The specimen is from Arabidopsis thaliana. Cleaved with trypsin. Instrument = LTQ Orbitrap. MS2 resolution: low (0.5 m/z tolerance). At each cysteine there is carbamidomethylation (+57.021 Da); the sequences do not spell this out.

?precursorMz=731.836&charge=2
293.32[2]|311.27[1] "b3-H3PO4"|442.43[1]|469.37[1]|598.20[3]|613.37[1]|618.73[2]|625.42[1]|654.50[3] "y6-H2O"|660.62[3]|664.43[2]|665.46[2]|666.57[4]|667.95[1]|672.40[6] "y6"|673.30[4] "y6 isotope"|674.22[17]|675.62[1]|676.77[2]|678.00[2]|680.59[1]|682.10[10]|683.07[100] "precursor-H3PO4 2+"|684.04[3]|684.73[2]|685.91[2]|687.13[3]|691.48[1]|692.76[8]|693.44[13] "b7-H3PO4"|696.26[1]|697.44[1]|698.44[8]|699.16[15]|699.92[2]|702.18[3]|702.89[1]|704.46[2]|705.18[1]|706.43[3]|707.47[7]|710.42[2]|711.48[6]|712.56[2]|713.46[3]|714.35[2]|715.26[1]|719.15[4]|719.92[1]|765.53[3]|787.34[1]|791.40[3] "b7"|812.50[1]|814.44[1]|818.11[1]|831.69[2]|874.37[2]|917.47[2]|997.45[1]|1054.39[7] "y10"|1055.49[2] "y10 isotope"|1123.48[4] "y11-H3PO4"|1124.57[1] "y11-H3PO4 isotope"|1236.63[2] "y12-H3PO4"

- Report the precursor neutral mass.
  It is 1461.657 Da, since (m/z − 1.00728) × 2 gives that value.

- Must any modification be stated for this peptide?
  Yes, list phosphorylation on S3.

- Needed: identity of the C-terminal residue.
  Lysine, K.

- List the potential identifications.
  - KIS[Phospho]GPLDYSGSMK [confident, 99%]

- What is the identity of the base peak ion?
  m/z 683.07, ion precursor-H3PO4 2+, the whole peptide after loss of phosphoric acid.